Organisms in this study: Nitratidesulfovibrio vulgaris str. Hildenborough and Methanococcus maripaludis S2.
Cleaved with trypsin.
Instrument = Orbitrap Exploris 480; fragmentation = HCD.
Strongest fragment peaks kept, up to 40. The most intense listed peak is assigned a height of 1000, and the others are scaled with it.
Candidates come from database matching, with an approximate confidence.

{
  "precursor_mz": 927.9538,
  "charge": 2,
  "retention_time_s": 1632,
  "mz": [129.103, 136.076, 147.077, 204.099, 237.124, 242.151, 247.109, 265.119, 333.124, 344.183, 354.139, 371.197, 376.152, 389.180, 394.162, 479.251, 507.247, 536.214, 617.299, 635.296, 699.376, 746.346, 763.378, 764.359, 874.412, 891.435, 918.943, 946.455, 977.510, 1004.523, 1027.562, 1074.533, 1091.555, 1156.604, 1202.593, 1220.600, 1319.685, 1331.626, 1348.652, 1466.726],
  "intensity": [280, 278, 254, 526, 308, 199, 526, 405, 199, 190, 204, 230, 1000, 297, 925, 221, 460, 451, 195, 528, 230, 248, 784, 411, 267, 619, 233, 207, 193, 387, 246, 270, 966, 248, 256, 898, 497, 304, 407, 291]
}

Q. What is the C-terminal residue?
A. Glutamine, written Q.

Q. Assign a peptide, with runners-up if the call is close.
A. YTELQESLQKVM(ox)GQGQ
Reliability: near certain, 99%

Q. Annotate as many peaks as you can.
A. Y immonium = 136.076; y(1) = 147.077; y(2) = 204.099; a(2) = 237.124; int. LQ = 242.151; b(2)-H2O = 247.109; b(2) = 265.119; int. M(ox)GQ = 333.124; int. TEL = 344.183; b(3)-H2O = 376.152; y(4) = 389.180; b(3) = 394.162; a(4) = 479.251; b(4) = 507.247; y(5) = 536.214; b(5)-H2O = 617.299; y(7)-CH4SO = 699.376; y(7) = 763.378; y(8)-NH3 = 874.412; y(8) = 891.435; prec-H2O++ = 918.943; b(8)-H2O = 946.455; y(9) = 1004.523; y(10)-CH4SO = 1027.562; y(10)-NH3 = 1074.533; y(10) = 1091.555; y(11)-CH4SO = 1156.604; b(11) = 1319.685; y(12)-NH3 = 1331.626; y(12) = 1348.652; b(12) = 1466.726

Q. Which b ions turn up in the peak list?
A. b2, b3, b4, b11 and b12.

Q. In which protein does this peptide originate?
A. Prefoldin subunit beta (pfdB, Q6M0M5, Methanococcus maripaludis), residues 98 to 113.